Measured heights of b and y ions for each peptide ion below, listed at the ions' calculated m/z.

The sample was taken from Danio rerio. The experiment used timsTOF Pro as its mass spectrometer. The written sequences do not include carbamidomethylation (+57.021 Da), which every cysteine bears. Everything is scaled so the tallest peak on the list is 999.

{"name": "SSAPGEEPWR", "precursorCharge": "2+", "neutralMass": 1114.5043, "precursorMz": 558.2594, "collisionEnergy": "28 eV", "ions": [[343.1612,98,"b4"],[361.1983,250,"y2"],[458.2510,413,"y3"],[529.2253,157,"b6"],[587.2936,500,"y4"],[658.2679,54,"b7"],[716.3362,147,"y5"],[773.3577,999,"y6"],[870.4105,700,"y7"],[941.4000,109,"b9"],[941.4476,152,"y8"],[1028.4796,130,"y9"]]}

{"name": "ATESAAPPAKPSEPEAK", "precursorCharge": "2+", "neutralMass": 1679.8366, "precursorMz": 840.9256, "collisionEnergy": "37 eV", "ions": [[218.1499,361,"y2"],[302.1347,389,"b3"],[389.1667,407,"b4"],[444.2453,999,"y4"],[460.2038,287,"b5"],[531.2409,453,"b6"],[573.2878,259,"y5"],[628.2937,83,"b7"],[757.3727,490,"y7"],[924.4785,185,"b10"],[1053.5575,222,"y10"],[1150.6102,102,"y11"]]}

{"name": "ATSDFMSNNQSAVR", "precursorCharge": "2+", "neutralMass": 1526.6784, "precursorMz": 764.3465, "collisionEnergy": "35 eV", "ions": [[274.1874,467,"y2"],[345.2245,169,"y3"],[375.1510,999,"b4"],[432.2565,506,"y4"],[522.2195,986,"b5"],[560.3151,675,"y5"],[653.2599,285,"b6"],[674.3580,649,"y6"],[740.2920,402,"b7"],[788.4009,143,"y7"],[854.3349,584,"b8"],[875.4330,765,"y8"],[968.3778,363,"b9"],[1006.4734,480,"y9"],[1153.5419,843,"y10"]]}

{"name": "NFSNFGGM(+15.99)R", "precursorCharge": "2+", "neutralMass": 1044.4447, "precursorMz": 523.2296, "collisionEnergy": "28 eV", "ions": [[262.1186,377,"b2"],[322.1544,335,"y2"],[349.1506,287,"b3"],[379.1758,233,"y3"],[436.1973,317,"y4"],[463.1936,329,"b4"],[583.2657,455,"y5"],[610.2620,138,"b5"],[667.2834,155,"b6"],[697.3086,544,"y6"],[784.3406,999,"y7"],[931.4091,54,"y8"]]}

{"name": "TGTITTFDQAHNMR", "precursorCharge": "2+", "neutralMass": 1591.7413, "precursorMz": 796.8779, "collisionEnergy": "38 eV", "ions": [[260.1241,377,"b3"],[306.1594,243,"y2"],[373.2082,382,"b4"],[420.2024,543,"y3"],[474.2558,291,"b5"],[557.2613,561,"y4"],[575.3035,68,"b6"],[628.2984,642,"y5"],[722.3719,54,"b7"],[756.3570,577,"y6"],[837.3989,180,"b8"],[871.3839,852,"y7"],[965.4575,44,"b9"],[1018.4523,805,"y8"],[1036.4946,106,"b10"],[1119.5000,999,"y9"],[1173.5535,47,"b11"],[1220.5477,647,"y10"],[1287.5964,12,"b12"],[1333.6317,94,"y11"],[1418.6368,31,"b13"],[1434.6794,49,"y12"]]}

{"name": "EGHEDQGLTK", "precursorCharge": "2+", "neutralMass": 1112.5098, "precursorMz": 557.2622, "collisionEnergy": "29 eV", "ions": [[248.1605,603,"y2"],[324.1302,396,"b3"],[361.2445,217,"y3"],[418.2660,415,"y4"],[453.1729,226,"b4"],[546.3246,94,"y5"],[568.1998,104,"b5"],[661.3516,999,"y6"],[696.2584,302,"b6"],[753.2798,236,"b7"],[790.3941,368,"y7"],[866.3639,368,"b8"],[927.4531,283,"y8"],[967.4116,377,"b9"]]}

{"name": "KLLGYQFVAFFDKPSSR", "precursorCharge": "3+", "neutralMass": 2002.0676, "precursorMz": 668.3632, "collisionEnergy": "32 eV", "ions": [[223.6215,197,"y4^2"],[287.6690,252,"y5^2"],[349.1830,130,"y3"],[352.2105,327,"b6^2"],[355.2704,613,"b3"],[412.2918,180,"b4"],[418.7167,298,"y7^2"],[425.7447,189,"b7^2"],[446.2358,999,"y4"],[475.2789,214,"b8^2"],[492.2509,130,"y8^2"],[510.7975,130,"b9^2"],[527.7695,143,"y9^2"],[574.3307,756,"y5"],[575.3552,189,"b5"],[577.3036,315,"y10^2"],[584.3317,59,"b10^2"],[650.8379,193,"y11^2"],[689.3577,365,"y6"],[703.4138,399,"b6"],[714.8671,357,"y12^2"],[715.3793,231,"b12^2"],[779.4268,243,"b13^2"],[796.3988,189,"y13^2"],[824.9095,663,"y14^2"],[836.4261,428,"y7"],[850.4822,248,"b7"],[881.4516,315,"y15^2"],[937.9936,147,"y16^2"],[949.5505,218,"b8"],[983.4945,382,"y8"],[1020.5877,374,"b9"],[1054.5316,273,"y9"],[1153.6000,88,"y10"],[1167.6561,59,"b10"],[1428.7271,42,"y12"]]}

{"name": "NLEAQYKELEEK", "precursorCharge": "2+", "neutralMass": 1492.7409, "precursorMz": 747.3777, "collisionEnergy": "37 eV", "ions": [[228.1343,236,"b2"],[276.1554,258,"y2"],[357.1768,999,"b3"],[405.1980,311,"y3"],[428.2140,306,"b4"],[518.2820,172,"y4"],[556.2725,177,"b5"],[647.3246,204,"y5"],[719.3359,242,"b6"],[775.4196,199,"y6"],[847.4308,113,"b7"],[938.4829,220,"y7"],[976.4734,134,"b8"],[1066.5415,140,"y8"],[1089.5575,54,"b9"],[1137.5786,188,"y9"],[1218.6001,129,"b10"],[1266.6212,150,"y10"]]}

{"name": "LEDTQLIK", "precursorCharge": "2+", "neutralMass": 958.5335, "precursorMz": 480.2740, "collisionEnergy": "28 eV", "ions": [[243.1339,261,"b2"],[260.1969,221,"y2"],[358.1609,65,"b3"],[373.2809,547,"y3"],[459.2086,321,"b4"],[501.3395,226,"y4"],[587.2672,492,"b5"],[602.3872,412,"y5"],[700.3512,246,"b6"],[717.4141,999,"y6"],[846.4567,758,"y7"]]}

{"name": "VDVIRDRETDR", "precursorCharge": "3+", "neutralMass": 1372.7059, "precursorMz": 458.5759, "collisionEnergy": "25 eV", "ions": [[290.1459,386,"y2"],[314.1711,495,"b3"],[338.6723,326,"y5^2"],[391.1936,999,"y3"],[396.1858,524,"y6^2"],[427.7458,851,"b7^2"],[474.2363,504,"y7^2"],[520.2361,425,"y4"],[542.7909,435,"b9^2"],[580.3126,623,"y9^2"],[583.3562,554,"b5"],[600.3044,752,"b10^2"],[637.8260,732,"y10^2"],[698.3832,761,"b6"]]}

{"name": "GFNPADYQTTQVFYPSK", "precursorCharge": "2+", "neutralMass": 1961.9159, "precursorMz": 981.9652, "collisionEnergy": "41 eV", "ions": [[319.1401,127,"b3"],[331.1976,999,"y3"],[494.2609,661,"y4"],[641.3293,577,"y5"],[740.3978,324,"y6"],[765.3203,464,"b7"],[1070.5516,577,"y9"]]}

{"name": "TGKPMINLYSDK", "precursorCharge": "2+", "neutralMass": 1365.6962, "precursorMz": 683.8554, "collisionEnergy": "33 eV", "ions": [[262.1397,478,"y2"],[287.1714,630,"b3"],[349.1718,348,"y3"],[384.2242,717,"b4"],[512.2351,543,"y4"],[515.2646,456,"b5"],[625.3192,684,"y5"],[628.3487,119,"b6"],[739.3621,521,"y6"],[852.4462,858,"y7"],[855.4757,98,"b8"],[983.4866,228,"y8"],[1080.5394,999,"y9"],[1105.5710,98,"b10"]]}

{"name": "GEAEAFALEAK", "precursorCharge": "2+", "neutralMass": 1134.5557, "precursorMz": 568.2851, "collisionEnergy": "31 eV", "ions": [[218.1499,999,"y2"],[258.1085,220,"b3"],[347.1925,203,"y3"],[387.1510,779,"b4"],[460.2766,965,"y4"],[531.3137,813,"y5"],[605.2566,559,"b6"],[678.3821,203,"y6"],[749.4192,813,"y7"],[878.4618,491,"y8"],[949.4989,711,"y9"]]}

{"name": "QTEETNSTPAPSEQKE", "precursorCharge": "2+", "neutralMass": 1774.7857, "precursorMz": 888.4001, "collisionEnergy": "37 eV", "ions": [[230.1135,712,"b2"],[276.1554,274,"y2"],[359.1561,698,"b3"],[404.2140,698,"y3"],[488.1987,698,"b4"],[533.2566,274,"y4"],[589.2464,150,"b5"],[620.2886,452,"y5"],[703.2893,274,"b6"],[717.3414,671,"y6"],[788.3785,164,"y7"],[790.3214,137,"b7"],[885.4312,848,"y8"],[891.3690,493,"b8"],[986.4789,999,"y9"],[1059.4589,260,"b10"],[1073.5110,766,"y10"],[1187.5538,465,"y11"],[1288.6016,520,"y12"]]}